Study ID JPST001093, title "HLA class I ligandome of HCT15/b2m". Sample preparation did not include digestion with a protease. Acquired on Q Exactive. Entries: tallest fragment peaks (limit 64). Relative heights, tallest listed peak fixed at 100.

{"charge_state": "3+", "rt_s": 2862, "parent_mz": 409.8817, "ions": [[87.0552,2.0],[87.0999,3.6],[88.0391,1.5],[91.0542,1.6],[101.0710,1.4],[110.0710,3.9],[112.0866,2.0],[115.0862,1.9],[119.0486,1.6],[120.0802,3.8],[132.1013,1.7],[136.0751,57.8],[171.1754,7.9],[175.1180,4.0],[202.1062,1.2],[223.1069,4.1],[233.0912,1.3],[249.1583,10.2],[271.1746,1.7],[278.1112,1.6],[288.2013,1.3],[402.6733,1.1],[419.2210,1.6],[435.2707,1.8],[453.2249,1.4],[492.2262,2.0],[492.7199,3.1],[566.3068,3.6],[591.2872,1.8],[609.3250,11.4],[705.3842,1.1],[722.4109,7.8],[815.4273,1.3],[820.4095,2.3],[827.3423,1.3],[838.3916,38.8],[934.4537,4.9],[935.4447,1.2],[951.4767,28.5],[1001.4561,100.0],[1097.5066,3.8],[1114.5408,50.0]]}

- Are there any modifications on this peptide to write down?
  None to report.

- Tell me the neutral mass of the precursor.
  Computed: 1226.623 Da. Method: (m/z − 1.00728) × 3.

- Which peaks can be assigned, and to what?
  87.0552 is imm(N) | 88.0391 is imm(D) | 112.0866 is imm(R-NH3) | 120.0802 is imm(F) | 132.1013 is y_1 | 136.0751 is imm(Y) | 249.1583 is a_2 | 271.1746 is y_2-NH3 | 278.1112 is internal YN | 288.2013 is y_2 | 419.2210 is y_6 2+ | 435.2707 is y_3 | 566.3068 is y_4 | 705.3842 is y_5-NH3 | 722.4109 is y_5 | 820.4095 is y_6-NH3 | 934.4537 is y_7-NH3 | 951.4767 is y_7 | 1097.5066 is y_8-NH3 | 1114.5408 is y_8

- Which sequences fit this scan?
  LYNDRMFRI
Assignment confidence: confident, 99%
Alternatives: nothing close

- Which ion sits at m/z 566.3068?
  The annotation at m/z 566.3068 is y_4, which stands for the last 4 residues (MFRI), charge 1+.

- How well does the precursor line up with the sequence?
  The calculated m/z equals 409.8816; accordingly, the error equals +0.2 ppm.